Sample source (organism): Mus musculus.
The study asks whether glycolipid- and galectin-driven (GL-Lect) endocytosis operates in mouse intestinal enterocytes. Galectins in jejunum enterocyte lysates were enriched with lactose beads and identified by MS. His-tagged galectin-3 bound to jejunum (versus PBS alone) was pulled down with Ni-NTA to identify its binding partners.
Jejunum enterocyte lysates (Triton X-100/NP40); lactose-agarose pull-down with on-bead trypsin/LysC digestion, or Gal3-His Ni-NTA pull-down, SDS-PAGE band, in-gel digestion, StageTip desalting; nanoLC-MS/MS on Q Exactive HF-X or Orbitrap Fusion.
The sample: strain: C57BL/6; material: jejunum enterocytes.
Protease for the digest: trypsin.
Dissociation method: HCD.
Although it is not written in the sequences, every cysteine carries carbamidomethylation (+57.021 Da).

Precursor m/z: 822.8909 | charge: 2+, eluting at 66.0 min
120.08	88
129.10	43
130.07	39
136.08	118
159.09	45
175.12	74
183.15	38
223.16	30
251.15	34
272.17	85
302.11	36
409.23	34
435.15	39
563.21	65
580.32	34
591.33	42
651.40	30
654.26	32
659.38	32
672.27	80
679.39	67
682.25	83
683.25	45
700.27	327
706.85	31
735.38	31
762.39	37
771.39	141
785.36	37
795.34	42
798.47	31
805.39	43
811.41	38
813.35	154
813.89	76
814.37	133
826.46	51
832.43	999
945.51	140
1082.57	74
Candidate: [+42.0106]-YNDQHIPGSPFTAR [85%]
Mods: acetylation on the N-terminus
Formula: C73H105N21O23
Theoretical neutral mass: 1643.7692 Da
Mass error: -1.2 ppm
Intensity explained: 74%
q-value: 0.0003
Protein's organism: Mus musculus
Measured neutral mass: 1643.767 Da
Residues the ladder does not order: Y1-D3, G8-A13
Identified fragments:
- imm F, 120.08
- imm Y, 136.08
- y1, 175.12
- int HI-CO, 223.16
- int HI, 251.15
- b2-H2O, 302.11
- b3, 435.15
- b4, 563.21
- a5, 672.27
- b5-H2O, 682.25
- b5, 700.27
- y7, 735.38
- a6, 785.36
- b6-H2O, 795.34
- b6, 813.35
- precursor-H2O++, 813.89
- precursor-NH3++, 814.37
- y8, 832.43
- y9, 945.51
- y10, 1082.57